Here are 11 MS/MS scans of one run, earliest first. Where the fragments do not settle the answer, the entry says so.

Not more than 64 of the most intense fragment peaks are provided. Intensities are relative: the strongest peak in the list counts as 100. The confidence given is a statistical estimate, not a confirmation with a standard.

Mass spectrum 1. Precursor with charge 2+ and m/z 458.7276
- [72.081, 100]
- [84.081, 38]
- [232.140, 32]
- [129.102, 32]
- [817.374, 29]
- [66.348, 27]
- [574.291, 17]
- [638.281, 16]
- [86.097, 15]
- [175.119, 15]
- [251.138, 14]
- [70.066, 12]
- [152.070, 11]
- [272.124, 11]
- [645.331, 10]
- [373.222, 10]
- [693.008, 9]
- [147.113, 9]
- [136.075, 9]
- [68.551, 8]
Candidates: {"VGDANSPTR": 0.99}
Calculated mass: 915.4410 Da
Share of listed intensity explained: 55%
Cleavages seen: 5 of 8
Organism: Saccharomyces cerevisiae
Assigned peaks: 70.066 = imm P | 72.081 = imm V | 129.102 = a2 | 175.119 = y1 | 272.124 = b3 | 373.222 = y3 | 574.291 = y5 | 645.331 = y6 | 817.374 = y8

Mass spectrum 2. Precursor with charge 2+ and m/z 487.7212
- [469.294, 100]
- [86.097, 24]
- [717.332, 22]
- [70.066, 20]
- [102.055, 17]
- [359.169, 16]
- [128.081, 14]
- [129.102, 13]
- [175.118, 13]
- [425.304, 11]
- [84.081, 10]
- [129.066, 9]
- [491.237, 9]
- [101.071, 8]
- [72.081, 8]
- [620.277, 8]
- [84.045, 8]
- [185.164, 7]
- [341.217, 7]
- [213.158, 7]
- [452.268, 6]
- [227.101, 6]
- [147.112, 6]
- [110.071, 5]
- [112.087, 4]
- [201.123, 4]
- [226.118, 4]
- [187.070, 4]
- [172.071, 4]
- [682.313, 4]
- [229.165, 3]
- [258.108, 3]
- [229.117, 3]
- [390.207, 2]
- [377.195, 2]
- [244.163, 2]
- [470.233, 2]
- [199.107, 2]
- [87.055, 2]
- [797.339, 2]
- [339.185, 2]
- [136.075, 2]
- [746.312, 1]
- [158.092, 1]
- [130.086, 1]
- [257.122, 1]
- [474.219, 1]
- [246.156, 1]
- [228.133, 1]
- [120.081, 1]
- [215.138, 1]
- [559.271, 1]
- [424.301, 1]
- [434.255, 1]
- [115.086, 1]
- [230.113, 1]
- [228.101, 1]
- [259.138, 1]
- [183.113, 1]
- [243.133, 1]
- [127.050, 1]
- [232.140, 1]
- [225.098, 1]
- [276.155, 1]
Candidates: {"AGEPENMAR": 0.99}
Calculated mass: 973.4287 Da
Share of listed intensity explained: 34%
Cleavages seen: 7 of 8
Organism: Saccharomyces cerevisiae
Assigned peaks: 70.066 = imm P | 84.045 = imm E-H2O | 87.055 = imm N | 101.071 = a2 | 102.055 = imm E | 112.087 = imm R-NH3 | 129.066 = b2 | 158.092 = y1-NH3 | 175.118 = y1 | 230.113 = a3 | 246.156 = y2 | 258.108 = b3 | 359.169 = y6 2+ | 377.195 = y3 | 491.237 = y4 | 620.277 = y5 | 717.332 = y6

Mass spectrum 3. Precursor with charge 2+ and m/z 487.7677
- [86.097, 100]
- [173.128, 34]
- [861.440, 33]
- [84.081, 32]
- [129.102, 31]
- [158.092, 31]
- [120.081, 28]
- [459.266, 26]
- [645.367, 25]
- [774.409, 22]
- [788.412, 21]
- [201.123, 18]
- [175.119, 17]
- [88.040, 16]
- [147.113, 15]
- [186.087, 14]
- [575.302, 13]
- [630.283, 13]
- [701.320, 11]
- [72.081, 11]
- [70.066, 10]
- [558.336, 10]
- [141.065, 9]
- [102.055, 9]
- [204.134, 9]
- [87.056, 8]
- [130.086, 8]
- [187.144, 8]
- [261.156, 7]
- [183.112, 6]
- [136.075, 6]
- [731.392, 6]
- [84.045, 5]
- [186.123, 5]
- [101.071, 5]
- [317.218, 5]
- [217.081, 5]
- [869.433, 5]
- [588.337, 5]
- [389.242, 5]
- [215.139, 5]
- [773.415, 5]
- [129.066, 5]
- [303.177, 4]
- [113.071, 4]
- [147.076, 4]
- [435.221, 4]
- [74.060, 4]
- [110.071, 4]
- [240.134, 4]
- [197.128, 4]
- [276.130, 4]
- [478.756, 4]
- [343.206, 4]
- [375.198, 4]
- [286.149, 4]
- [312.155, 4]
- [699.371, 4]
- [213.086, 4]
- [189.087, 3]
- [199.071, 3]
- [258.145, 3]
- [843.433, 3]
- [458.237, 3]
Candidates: {"ISESVGVQR": 0.99}
Calculated mass: 973.5193 Da
Share of listed intensity explained: 52%
Cleavages seen: 7 of 8
Organism: Saccharomyces cerevisiae
Assigned peaks: 72.081 = imm V | 84.045 = imm E-H2O | 86.097 = imm L/I | 101.071 = imm Q | 102.055 = imm E | 158.092 = y1-NH3 | 173.128 = a2 | 175.119 = y1 | 183.112 = b2-H2O | 189.087 = int. SE-CO | 199.071 = int. SE-H2O | 201.123 = b2 | 217.081 = int. SE | 286.149 = y2-NH3 | 303.177 = y2 | 312.155 = b3-H2O | 459.266 = y4 | 478.756 = precursor-H2O 2+ | 558.336 = y5 | 645.367 = y6 | 774.409 = y7 | 843.433 = y8-H2O | 861.440 = y8
Apparently also in the isolation window: NAGGVGELEK/2 at m/z 487.25, with 147.113 = y1 | 186.087 = b2 | 389.242 = y3 | 575.302 = y5 | 731.392 = y7 | 788.412 = y8

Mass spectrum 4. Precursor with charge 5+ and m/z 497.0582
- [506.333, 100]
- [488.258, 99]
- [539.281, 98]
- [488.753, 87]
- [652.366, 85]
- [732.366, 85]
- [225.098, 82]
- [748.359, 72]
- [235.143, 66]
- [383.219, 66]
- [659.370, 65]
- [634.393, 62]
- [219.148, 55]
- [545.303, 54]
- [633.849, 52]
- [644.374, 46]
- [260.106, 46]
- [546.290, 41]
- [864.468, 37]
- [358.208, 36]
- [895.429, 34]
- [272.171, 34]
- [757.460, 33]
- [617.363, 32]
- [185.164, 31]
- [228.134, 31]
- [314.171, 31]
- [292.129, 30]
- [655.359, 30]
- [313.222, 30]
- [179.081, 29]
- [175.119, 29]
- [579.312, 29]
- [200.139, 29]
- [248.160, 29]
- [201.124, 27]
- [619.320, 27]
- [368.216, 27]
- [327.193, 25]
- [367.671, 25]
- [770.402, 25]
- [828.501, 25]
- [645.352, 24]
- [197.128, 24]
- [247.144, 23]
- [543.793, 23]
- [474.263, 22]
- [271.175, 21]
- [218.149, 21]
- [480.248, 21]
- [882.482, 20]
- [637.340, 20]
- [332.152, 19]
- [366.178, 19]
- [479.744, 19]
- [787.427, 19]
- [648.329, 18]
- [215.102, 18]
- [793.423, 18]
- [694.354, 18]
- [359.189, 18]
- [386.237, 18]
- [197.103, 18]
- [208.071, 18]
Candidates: {"KGSITAAEDKHEFSQSIIYQTK": 0.60, "anything else": 0.40}
Assigned peaks: 235.143 = b5-H2O 2+ | 248.160 = y2 | 358.208 = y3-H2O | 359.189 = y3-NH3 | 386.237 = b4 | 539.281 = y4 | 648.329 = b18 3+ | 652.366 = y5 | 732.366 = y12-NH3 2+

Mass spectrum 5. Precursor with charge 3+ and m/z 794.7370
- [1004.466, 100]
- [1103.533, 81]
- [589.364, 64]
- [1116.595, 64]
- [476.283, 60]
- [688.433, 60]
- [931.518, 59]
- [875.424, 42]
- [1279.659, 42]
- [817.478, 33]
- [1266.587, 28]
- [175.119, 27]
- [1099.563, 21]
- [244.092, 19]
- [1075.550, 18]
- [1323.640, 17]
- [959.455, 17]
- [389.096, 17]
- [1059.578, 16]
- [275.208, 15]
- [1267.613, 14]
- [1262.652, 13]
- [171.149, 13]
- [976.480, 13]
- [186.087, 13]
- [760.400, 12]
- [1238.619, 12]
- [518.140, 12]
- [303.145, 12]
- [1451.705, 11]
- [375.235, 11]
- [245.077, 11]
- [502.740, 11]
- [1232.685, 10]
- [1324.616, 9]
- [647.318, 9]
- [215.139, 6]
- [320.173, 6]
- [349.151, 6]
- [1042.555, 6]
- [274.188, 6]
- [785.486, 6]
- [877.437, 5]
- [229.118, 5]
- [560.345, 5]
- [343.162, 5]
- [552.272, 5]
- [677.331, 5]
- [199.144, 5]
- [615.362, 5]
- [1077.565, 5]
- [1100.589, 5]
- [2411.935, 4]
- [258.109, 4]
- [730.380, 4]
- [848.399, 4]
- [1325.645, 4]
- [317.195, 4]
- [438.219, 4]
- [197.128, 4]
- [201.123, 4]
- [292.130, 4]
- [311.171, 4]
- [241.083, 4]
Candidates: {"YRPETLDEVYGQNEVITTVR": 0.99}
Calculated mass: 2381.1863 Da
Share of listed intensity explained: 79%
Cleavages seen: 16 of 19
Organism: Saccharomyces cerevisiae
Assigned peaks: 175.119 = y1 | 186.087 = int. GQ | 197.128 = int. TL-H2O | 201.123 = int. TV | 215.139 = int. TL | 229.118 = int. LD | 244.092 = int. NE | 245.077 = int. DE | 274.188 = y2 | 303.145 = b2-NH3 | 320.173 = b2 | 343.162 = int. NEV | 349.151 = int. YGQ | 375.235 = y3 | 438.219 = b7 2+ | 476.283 = y4 | 502.740 = b8 2+ | 552.272 = b9 2+ | 589.364 = y5 | 647.318 = b5 | 688.433 = y6 | 760.400 = b6 | 817.478 = y7 | 875.424 = b7 | 931.518 = y8 | 1004.466 = b8 | 1042.555 = y9-NH3 | 1059.578 = y9 | 1099.563 = y10-NH3 | 1103.533 = b9 | 1116.595 = y10 | 1262.652 = y11-NH3 | 1266.587 = b10 | 1279.659 = y11 | 1323.640 = b11

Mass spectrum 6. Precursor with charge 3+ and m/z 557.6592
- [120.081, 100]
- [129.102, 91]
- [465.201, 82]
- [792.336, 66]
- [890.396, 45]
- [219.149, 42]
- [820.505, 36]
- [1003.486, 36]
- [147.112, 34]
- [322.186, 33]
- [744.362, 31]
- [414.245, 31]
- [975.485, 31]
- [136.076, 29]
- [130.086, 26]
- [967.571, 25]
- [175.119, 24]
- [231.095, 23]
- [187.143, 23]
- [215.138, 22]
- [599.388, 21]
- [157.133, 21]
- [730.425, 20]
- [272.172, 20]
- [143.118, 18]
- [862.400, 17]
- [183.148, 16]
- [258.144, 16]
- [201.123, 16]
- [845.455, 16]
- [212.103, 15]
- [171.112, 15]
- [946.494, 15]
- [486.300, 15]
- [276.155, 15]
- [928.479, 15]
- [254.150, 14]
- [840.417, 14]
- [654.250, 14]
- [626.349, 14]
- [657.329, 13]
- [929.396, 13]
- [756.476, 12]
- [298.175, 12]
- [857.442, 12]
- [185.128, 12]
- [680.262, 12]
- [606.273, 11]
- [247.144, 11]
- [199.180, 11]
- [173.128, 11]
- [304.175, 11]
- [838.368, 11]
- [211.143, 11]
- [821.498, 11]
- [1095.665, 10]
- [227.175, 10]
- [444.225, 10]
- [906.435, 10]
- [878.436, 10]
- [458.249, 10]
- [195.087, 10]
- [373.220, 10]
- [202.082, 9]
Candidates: {"VFTEVKFPNLHVLK": 0.90}
Calculated mass: 1669.9556 Da
Share of listed intensity explained: 27%
Cleavages seen: 5 of 13
Organism: Saccharomyces cerevisiae
Assigned peaks: 120.081 = imm F | 129.102 = y1-H2O | 130.086 = y1-NH3 | 147.112 = y1 | 219.149 = a2 | 247.144 = b2 | 373.220 = int. KFP | 820.505 = y7 | 967.571 = y8 | 1095.665 = y9

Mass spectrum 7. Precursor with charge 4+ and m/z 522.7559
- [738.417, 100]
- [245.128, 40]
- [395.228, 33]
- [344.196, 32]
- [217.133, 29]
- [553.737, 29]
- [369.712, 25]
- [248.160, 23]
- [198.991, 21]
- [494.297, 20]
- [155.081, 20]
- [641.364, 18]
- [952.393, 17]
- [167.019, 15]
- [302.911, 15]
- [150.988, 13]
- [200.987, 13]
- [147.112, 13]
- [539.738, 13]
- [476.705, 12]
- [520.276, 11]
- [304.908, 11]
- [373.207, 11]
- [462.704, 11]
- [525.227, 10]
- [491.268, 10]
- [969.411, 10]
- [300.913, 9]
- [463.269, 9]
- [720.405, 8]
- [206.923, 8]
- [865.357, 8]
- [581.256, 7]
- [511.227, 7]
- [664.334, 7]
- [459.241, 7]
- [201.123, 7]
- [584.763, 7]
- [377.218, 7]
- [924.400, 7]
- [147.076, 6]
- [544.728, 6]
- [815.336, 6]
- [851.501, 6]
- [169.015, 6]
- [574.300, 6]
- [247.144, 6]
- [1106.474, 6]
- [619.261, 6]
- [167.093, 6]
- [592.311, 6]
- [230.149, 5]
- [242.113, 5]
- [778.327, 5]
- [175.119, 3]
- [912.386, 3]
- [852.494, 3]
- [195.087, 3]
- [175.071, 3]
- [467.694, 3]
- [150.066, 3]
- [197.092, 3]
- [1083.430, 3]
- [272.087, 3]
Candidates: {"GPSSDSMHLGHMIPFVFTK": 0.99}
Calculated mass: 2086.9969 Da
Share of listed intensity explained: 62%
Cleavages seen: 12 of 18
Organism: Saccharomyces cerevisiae
Assigned peaks: 147.076 = int. SS-CO | 147.112 = y1 | 155.081 = b2 | 167.093 = int. GH-CO | 175.071 = int. SS | 195.087 = int. GH | 217.133 = int. PF-CO | 230.149 = y2-H2O | 242.113 = b3 | 245.128 = int. PF | 247.144 = int. FV | 248.160 = y2 | 344.196 = int. PFV | 369.712 = y6 2+ | 377.218 = y3-H2O | 395.228 = y3 | 491.268 = int. PFVF | 494.297 = y4 | 544.728 = b11-H2O 2+ | 553.737 = b11 2+ | 592.311 = int. PFVFT | 619.261 = b12 2+ | 641.364 = y5 | 720.405 = y6-H2O | 738.417 = y6 | 851.501 = y7 | 912.386 = b9 | 969.411 = b10 | 1106.474 = b11

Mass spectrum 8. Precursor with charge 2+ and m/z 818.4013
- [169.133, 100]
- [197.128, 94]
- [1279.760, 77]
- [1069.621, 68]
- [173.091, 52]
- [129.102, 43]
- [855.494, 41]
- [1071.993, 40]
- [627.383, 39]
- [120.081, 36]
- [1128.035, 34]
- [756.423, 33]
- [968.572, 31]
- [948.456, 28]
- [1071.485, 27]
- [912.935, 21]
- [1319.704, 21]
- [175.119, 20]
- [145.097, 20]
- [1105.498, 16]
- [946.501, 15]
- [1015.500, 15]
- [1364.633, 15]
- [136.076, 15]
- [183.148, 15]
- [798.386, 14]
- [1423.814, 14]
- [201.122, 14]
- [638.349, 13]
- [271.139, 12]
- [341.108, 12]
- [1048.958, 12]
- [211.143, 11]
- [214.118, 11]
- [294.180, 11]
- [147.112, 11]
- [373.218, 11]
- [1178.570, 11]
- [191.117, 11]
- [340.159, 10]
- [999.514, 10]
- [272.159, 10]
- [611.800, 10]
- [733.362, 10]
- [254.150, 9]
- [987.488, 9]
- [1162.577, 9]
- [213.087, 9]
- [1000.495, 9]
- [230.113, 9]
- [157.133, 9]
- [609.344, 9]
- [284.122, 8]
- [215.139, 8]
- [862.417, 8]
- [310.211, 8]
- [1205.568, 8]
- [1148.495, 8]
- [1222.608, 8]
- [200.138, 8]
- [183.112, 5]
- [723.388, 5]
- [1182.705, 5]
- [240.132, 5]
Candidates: {"TAVSDFYDVYASVAK": 0.90}
Calculated mass: 1634.7828 Da
Share of listed intensity explained: 21%
Cleavages seen: 6 of 14
Organism: Saccharomyces cerevisiae
Assigned peaks: 120.081 = imm F | 129.102 = y1-H2O | 136.076 = imm Y | 145.097 = a2 | 147.112 = y1 | 173.091 = b2 | 200.138 = y2-H2O | 201.122 = y2-NH3 | 254.150 = b3-H2O | 272.159 = b3 | 638.349 = y6 | 1015.500 = y9 | 1162.577 = y10 | 1364.633 = y12

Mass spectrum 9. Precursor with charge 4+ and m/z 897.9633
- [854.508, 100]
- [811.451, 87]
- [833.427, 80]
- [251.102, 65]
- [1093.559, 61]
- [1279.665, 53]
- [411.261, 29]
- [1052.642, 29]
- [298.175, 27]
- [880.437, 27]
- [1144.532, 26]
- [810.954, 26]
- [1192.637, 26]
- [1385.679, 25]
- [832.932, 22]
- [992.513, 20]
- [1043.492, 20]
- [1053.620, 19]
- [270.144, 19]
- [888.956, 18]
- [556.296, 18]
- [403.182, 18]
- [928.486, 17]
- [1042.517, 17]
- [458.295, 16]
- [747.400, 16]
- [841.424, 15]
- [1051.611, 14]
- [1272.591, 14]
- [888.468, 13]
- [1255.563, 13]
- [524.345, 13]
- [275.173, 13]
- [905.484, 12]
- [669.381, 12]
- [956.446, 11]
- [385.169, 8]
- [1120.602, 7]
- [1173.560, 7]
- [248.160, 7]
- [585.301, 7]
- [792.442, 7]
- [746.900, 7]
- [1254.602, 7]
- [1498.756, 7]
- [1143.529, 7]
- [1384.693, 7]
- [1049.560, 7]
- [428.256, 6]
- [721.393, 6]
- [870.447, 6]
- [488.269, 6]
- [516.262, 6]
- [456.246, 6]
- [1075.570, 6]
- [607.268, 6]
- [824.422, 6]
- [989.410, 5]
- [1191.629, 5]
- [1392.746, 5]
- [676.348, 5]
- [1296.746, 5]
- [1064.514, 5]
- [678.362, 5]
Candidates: {"SYVNTEDEIIDQKVEELSSLNQSIPGKNPITK": 0.60, "anything else": 0.40}
Assigned peaks: 248.160 = y2 | 251.102 = b2 | 458.295 = y4 | 792.442 = y15 2+ | 854.508 = y8

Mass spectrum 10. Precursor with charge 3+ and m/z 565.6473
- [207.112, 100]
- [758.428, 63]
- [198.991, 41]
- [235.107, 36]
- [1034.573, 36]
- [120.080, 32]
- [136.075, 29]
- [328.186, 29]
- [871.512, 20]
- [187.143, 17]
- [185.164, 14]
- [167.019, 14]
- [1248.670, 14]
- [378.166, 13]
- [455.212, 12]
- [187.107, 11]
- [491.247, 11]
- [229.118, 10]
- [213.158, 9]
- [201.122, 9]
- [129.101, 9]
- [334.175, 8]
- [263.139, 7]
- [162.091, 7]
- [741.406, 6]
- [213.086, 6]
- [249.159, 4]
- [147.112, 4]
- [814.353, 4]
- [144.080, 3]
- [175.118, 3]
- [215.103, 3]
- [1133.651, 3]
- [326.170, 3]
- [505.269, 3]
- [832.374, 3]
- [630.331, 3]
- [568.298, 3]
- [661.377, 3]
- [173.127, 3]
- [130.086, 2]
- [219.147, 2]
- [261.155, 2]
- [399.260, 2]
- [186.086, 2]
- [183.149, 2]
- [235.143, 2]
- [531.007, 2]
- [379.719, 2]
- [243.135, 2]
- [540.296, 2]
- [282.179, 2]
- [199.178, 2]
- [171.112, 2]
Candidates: {"SFVLDVYIPRPFNK": 0.99}
Calculated mass: 1693.9192 Da
Share of listed intensity explained: 71%
Cleavages seen: 9 of 13
Organism: Saccharomyces cerevisiae
Assigned peaks: 120.080 = imm F | 129.101 = y1-H2O | 130.086 = y1-NH3 | 136.075 = imm Y | 147.112 = y1 | 185.164 = int. VL-CO | 187.107 = int. DV-CO | 201.122 = int. LD-CO | 207.112 = a2 | 213.158 = int. VL | 215.103 = int. DV | 229.118 = int. LD | 235.107 = b2 | 235.143 = int. VY-CO | 261.155 = y2 | 263.139 = int. VY | 328.186 = int. VLD | 334.175 = b3 | 378.166 = int. DVY | 379.719 = y6 2+ | 491.247 = int. LDVY | 661.377 = y5 | 741.406 = y6-NH3 | 758.428 = y6 | 871.512 = y7 | 1133.651 = y9 | 1248.670 = y10

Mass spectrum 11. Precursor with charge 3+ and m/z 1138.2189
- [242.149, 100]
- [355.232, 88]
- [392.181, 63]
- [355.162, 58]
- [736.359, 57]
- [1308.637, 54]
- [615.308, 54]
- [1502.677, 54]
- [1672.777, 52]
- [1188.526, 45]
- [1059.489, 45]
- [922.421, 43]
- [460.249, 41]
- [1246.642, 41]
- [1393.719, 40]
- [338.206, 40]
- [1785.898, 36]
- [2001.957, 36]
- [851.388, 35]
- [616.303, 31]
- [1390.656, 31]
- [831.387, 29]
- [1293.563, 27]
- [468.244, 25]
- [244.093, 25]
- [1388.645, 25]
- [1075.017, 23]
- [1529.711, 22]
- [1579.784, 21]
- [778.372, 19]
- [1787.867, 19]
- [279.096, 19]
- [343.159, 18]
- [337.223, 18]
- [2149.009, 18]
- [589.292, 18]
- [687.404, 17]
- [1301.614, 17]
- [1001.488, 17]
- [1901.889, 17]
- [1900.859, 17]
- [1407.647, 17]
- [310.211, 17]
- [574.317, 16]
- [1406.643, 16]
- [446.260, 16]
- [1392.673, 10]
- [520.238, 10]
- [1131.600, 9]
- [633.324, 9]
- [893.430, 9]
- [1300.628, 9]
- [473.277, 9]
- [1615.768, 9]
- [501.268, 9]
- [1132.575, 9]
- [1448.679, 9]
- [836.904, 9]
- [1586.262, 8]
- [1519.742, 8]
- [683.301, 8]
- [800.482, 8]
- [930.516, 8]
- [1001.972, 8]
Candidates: {"NEVINLNHDDELLDAQWFDTTEIIQALDK": 0.90}
Calculated mass: 3411.6470 Da
Share of listed intensity explained: 34%
Cleavages seen: 13 of 28
Organism: Saccharomyces cerevisiae
Assigned peaks: 244.093 = b2 | 343.159 = b3 | 355.232 = int. IIQ | 446.260 = y4 | 574.317 = y5 | 615.308 = y11-NH3 2+ | 687.404 = y6 | 800.482 = y7 | 1001.972 = b17-NH3 2+ | 1075.017 = b18-H2O 2+ | 1246.642 = y11 | 1293.563 = b11 | 1308.637 = y22 2+ | 1388.645 = b12-H2O | 1393.719 = y12 | 1406.643 = b12 | 1407.647 = b12 isotope | 1519.742 = b13 | 1579.784 = y13 | 2001.957 = b17-H2O | 2149.009 = b18-H2O

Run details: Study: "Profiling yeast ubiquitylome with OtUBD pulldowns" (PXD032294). This sample is of Saccharomyces cerevisiae origin. Recorded for this sample: material: whole cell lysate, affinity pulldown eluate; medium: YPD; time: mid-exponential phase. The proteins underwent trypsin digestion. The experiment used Q Exactive as its mass spectrometer.